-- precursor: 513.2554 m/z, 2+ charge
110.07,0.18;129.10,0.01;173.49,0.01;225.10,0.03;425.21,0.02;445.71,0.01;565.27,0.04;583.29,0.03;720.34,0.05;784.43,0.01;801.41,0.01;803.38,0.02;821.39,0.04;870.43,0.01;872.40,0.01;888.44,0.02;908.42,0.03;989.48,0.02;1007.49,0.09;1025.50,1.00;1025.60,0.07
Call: HSATSVHTSV
Confidence: very high, 99%
Formula: C42H68N14O16 | Monoisotopic mass: 1024.4938 Da | Precursor mass error: +2.4 ppm | Explained intensity: 87% | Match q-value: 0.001 | Source protein: Phosphatidylinositol-3-phosphate phosphatase MTMR1 (MTMR1, Q13613) | Species: Homo sapiens
Fragment assignments: imm. H 110.07; b2 225.10; y4-H2O 425.21; b9-H2O++ 445.71; b6-H2O 565.27; b6 583.29; b7 720.34; y8 801.41; b8-H2O 803.38; b8 821.39; y9-H2O 870.43; y9 888.44; b9 908.42; parent 1025.50

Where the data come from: Derived from Homo sapiens. Sample conditions: run type: fraction series; strain: SK-N-MC expressing HLA-A*02:01; material: cells; health: Ewing sarcoma; treatment: untreated; extract: HLA class I peptides (bb7.2 immunoprecipitation); fraction: 9. No protease step here; the peptides were measured undigested. MS/MS acquired on Orbitrap Fusion.